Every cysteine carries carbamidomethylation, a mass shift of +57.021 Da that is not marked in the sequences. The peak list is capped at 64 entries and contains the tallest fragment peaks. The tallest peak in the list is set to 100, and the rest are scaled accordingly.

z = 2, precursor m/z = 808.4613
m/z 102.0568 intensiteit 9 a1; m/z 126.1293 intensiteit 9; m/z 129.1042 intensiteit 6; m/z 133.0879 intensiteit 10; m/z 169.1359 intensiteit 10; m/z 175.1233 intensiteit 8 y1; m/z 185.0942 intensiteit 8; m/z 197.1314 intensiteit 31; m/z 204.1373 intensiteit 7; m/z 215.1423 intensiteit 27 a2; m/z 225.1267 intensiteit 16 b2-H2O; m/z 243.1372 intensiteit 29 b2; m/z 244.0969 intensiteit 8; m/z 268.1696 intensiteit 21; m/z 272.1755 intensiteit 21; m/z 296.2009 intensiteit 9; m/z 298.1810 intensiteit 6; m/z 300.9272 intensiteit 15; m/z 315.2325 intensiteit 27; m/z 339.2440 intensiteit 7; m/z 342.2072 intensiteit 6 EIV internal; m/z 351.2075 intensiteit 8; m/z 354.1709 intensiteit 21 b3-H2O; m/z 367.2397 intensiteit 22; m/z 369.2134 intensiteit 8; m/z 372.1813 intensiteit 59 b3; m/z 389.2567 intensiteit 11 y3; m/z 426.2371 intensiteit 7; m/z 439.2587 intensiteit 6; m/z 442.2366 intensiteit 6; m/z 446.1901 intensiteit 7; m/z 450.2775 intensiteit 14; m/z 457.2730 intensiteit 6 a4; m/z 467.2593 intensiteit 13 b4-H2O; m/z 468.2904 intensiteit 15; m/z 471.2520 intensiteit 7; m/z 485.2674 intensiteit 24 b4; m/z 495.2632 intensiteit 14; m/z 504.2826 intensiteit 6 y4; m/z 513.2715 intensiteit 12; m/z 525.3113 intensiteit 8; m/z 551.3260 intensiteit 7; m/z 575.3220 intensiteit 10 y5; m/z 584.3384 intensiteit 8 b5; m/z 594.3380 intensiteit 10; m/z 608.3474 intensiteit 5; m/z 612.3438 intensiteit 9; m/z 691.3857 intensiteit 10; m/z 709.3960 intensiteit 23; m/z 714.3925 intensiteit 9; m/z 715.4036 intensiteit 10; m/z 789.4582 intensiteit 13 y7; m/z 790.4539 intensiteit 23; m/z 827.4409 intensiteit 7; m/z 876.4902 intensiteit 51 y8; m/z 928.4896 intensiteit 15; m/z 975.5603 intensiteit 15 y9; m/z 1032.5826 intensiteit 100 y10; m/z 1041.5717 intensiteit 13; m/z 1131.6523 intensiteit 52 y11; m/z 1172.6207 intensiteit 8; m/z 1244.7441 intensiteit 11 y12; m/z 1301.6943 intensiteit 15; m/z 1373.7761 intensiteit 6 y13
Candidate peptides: {"EIEIVGVSTIADTLR": 0.99}
Elemental formula: C70H122N18O25 | Calculated mass: 1614.8829 Da | Error: +15.6 ppm | Share of listed intensity explained: 50% | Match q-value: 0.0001 | Measured neutral mass: 1614.908 Da | Residues the ladder does not order: E1-I2, T9-I10, T13-L14
Further peaks fit a co-eluting peptide: TTNEMLTEFSFLGK [z=2] - 204.1373: y2 | 551.3260: y5 | 827.4409: y7 | 928.4896: y8 | 1041.5717: y9 | 1172.6207: y10

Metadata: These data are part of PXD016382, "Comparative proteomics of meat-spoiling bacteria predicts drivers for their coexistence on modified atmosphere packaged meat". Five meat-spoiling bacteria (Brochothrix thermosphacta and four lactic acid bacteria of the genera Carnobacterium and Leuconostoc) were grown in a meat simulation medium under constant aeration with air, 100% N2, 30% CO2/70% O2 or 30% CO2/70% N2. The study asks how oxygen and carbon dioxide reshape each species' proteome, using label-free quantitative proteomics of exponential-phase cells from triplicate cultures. Conditions of this sample: material: bacterial cells; medium: meat simulation medium; time: exponential growth phase. For digestion, trypsin was used. Fragment spectra were generated by HCD and measured on Q Exactive HF-X.